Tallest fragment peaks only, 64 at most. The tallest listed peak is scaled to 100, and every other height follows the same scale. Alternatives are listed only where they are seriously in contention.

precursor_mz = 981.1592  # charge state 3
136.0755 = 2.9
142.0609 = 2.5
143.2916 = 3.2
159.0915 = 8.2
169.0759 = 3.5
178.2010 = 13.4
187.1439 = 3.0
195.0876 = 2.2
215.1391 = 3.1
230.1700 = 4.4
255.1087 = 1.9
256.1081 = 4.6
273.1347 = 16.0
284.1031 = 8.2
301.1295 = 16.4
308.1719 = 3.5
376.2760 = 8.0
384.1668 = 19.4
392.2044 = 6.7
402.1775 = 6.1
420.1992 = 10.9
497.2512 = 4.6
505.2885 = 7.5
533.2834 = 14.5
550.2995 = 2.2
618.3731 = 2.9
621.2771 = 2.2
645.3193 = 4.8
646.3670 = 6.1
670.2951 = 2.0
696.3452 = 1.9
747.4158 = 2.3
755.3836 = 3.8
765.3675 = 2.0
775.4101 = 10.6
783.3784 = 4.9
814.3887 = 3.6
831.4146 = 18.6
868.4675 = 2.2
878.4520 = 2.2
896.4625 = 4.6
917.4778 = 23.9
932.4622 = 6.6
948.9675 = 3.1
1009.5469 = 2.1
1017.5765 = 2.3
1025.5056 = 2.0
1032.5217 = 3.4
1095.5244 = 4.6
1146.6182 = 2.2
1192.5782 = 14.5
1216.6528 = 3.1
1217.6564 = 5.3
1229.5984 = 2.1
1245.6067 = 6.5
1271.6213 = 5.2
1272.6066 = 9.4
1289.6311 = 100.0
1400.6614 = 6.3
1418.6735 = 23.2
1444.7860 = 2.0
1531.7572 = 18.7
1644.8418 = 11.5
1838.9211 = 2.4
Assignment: NWTLLSYPGAGHLIEPPYTPLC[+57.0215]QASR
Posterior probability: 0.99
Other candidates: -
Modified residues: carbamidomethylation on C22
Elemental formula: C134H201N35O38S
Monoisotopic mass: 2940.4592 Da
Bonds covered: 13 of 25
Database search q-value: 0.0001
Taxon: Mus musculus
Order not shown by the fragments: N1-W2, L4-G9, G11-H12, P20-L21, C22-R26
Annotation: 621.2771 [y5] | 831.4146 [y7] | 932.4622 [y8] | 1095.5244 [y9] | 1192.5782 [y10] | 1289.6311 [y11] | 645.3193 [y11²⁺] | 1418.6735 [y12] | 1531.7572 [y13] | 1644.8418 [y14] | 1838.9211 [y16] | 301.1295 [b2] | 402.1775 [b3] | 1032.5217 [b9] | 814.3887 [y7-NH3] | 1271.6213 [y11-H2O] | 1272.6066 [y11-NH3] | 1400.6614 [y12-H2O] | 284.1031 [b2-NH3] | 384.1668 [b3-H2O] | 497.2512 [b4-H2O] | 273.1347 [a2] | 187.1439 [internal-TL-CO] | 195.0876 [internal-GH] | 215.1391 [internal-TL] | 308.1719 [internal-GHL] | 420.1992 [internal-PGAGH] | 533.2834 [internal-PGAGHL] | 136.0755 [imm(Y)] | 159.0915 [imm(W)]

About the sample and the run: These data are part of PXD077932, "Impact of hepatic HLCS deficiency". Species: Mus musculus. Conditions of this sample: run type: fraction series; material: liver; genotype: Hlcs floxed; time: 24 h fasted; tmt mix: eGFP-injected control and iCre-injected Hlcs liver knockout; fraction: 5. Enzyme: trypsin. Fragment spectra were generated by HCD and measured on Orbitrap Fusion Lumos.